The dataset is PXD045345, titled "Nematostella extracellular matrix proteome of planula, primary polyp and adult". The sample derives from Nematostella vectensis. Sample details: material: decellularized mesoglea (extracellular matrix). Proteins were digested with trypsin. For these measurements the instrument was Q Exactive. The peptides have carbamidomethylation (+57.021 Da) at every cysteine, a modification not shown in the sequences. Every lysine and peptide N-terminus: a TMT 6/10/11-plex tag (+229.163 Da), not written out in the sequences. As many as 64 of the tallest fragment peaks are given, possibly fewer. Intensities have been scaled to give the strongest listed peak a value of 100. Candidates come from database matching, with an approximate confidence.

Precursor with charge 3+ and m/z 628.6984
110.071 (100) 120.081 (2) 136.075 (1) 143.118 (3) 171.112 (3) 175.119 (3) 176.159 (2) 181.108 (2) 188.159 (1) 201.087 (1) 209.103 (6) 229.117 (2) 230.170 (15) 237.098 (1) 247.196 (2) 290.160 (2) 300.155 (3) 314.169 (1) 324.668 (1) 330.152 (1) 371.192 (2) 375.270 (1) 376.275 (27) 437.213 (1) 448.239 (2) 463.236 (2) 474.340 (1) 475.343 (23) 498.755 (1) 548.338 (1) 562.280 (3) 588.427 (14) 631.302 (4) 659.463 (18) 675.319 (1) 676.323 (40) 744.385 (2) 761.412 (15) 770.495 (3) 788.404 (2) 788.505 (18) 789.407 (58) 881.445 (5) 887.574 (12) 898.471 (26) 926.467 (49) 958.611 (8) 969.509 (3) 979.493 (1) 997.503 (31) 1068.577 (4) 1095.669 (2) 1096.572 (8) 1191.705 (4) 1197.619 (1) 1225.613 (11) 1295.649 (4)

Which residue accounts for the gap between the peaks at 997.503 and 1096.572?
That is a gap of 99.069, so it matches valine (V) (residue mass 99.068).

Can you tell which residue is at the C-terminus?
Lysine (K).

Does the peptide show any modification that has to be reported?
Yes. To report: dioxidation on W1.

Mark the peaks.
110.07 (imm(H)) | 143.12 (int AV-CO) | 171.11 (int AV) | 181.11 (int HA-CO) | 201.09 (int EA) | 209.10 (int HA) | 229.12 (int VE) | 230.17 (cleaved tag) | 300.16 (int AVE) | 314.17 (int EAL) | 371.19 (int AVEA) | 376.28 (y1) | 437.21 (int HAVE) | 448.24 (b1) | 475.34 (y2) | 548.34 (y8 2+) | 562.28 (b2) | 588.43 (y3) | 659.46 (y4) | 676.32 (b3) | 761.41 (a4) | 770.50 (y5-H2O) | 788.51 (y5) | 789.41 (b4) | 887.57 (y6) | 898.47 (a5) | 926.47 (b5) | 958.61 (y7) | 969.51 (a6) | 979.49 (b6-H2O) | 997.50 (b6) | 1068.58 (a7) | 1095.67 (y8) | 1096.57 (b7) | 1197.62 (a8) | 1225.61 (b8)

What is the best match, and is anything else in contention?
W(diox)NNLHAVEALVK
How sure: high

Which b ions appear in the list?
b1, b2, b3, b4, b5, b6, b7 and b8.